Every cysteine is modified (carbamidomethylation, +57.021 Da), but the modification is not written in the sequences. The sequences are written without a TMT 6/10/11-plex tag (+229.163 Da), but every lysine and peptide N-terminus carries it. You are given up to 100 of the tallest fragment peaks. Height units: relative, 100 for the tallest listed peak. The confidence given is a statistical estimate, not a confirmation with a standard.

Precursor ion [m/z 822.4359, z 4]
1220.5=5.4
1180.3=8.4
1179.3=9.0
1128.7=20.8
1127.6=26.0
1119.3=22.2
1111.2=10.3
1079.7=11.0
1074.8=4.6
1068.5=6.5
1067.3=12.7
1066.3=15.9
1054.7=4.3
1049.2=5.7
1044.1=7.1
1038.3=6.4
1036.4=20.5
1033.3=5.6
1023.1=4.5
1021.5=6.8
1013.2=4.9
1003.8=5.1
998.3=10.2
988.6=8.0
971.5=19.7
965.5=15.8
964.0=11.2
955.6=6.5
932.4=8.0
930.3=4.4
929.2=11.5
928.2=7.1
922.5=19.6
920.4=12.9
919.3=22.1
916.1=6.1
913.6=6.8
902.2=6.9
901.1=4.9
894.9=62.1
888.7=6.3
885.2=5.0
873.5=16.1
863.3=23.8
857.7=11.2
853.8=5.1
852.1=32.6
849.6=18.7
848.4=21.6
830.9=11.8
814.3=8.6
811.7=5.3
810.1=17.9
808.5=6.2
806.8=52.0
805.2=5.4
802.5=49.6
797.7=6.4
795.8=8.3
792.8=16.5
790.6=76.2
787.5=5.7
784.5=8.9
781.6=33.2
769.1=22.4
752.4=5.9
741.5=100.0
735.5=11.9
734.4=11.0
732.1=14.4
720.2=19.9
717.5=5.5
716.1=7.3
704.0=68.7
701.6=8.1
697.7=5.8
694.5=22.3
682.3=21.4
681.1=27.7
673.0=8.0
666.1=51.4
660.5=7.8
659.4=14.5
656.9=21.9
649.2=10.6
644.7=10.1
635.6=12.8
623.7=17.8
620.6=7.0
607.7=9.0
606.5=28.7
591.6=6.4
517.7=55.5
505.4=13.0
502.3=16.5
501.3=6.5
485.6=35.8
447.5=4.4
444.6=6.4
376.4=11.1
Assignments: 376.4 = y_1, 505.4 = y_2, 606.5 = y_3, 734.4 = y_4, 848.4 = y_5, 919.3 = y_6, 964.0 = y_14(2+), 1021.5 = y_15(2+), 1127.6 = y_17(2+), 790.6 = y_18(3+), 517.7 = b_5(2+), 849.6 = b_11(2+), 998.3 = b_13(2+), 1054.7 = b_14(2+), 1111.2 = b_15(2+), 852.1 = b_18(3+), 920.4 = y_6+i
Call: AIM[Oxidation]KDPDDHTVCHLLFANQTEK
Confidence: 0.99
Also possible: none
Modified residues: oxidation on M3 | Monoisotopic mass: 3285.7095 Da | Error: +1.5 ppm | Share of listed intensity explained: 23% | Bond coverage: 14 of 21 | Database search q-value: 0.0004 | Observed mass: 3285.714 Da | Order taken from the database: A1-K4, P6-D7, H9-V11, C12-H13

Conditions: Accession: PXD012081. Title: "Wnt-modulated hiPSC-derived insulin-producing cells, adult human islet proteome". Organism(s): Homo sapiens. Sample details: run type: fraction series; material: hiPSC-derived pancreatic endocrine cells and adult pancreatic islets (mixed in TMT pool); extract: basic pH reversed-phase peptide fraction. Enzyme used for proteolysis: trypsin. Spectra were acquired by CID fragmentation; the instrument was Orbitrap Fusion. Fragment m/z values are accurate only to about 0.5.